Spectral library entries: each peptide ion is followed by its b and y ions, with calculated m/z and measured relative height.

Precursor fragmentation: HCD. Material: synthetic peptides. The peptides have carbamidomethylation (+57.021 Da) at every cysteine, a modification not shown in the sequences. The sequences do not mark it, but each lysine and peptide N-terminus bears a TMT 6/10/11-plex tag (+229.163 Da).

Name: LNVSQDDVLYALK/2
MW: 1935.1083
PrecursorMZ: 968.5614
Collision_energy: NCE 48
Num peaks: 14
343.254 61 b1
376.276 42 y1
457.297 100 b2
489.360 21 y2
556.366 29 b3
560.397 15 y3
643.398 16 b4
723.460 12 y4
771.456 8 b5
836.544 3 y5
886.483 12 b6
1001.510 57 b7
1100.578 8 b8
1213.663 3 b9

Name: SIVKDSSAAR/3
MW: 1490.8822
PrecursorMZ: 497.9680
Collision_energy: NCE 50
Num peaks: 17
175.119 100 y1
246.156 7 y2
317.202 52 b1
404.225 9 y4
430.286 47 b2
443.810 11 b4 2+
491.257 80 y5
501.323 30 b5 2+
529.355 24 b3
531.809 3 y8 2+
544.839 12 b6 2+
588.351 11 y9 2+
606.284 9 y6
623.874 2 b8 2+
659.393 2 b9 2+
963.542 2 y7
1062.610 1 y8

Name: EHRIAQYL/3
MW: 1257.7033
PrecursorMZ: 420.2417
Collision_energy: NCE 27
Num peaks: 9
132.102 14 y1
295.165 6 y2
326.690 3 b3 2+
359.213 2 b1
383.232 2 b4 2+
418.751 9 b5 2+
482.780 100 b6 2+
564.312 40 b7 2+
964.553 2 b6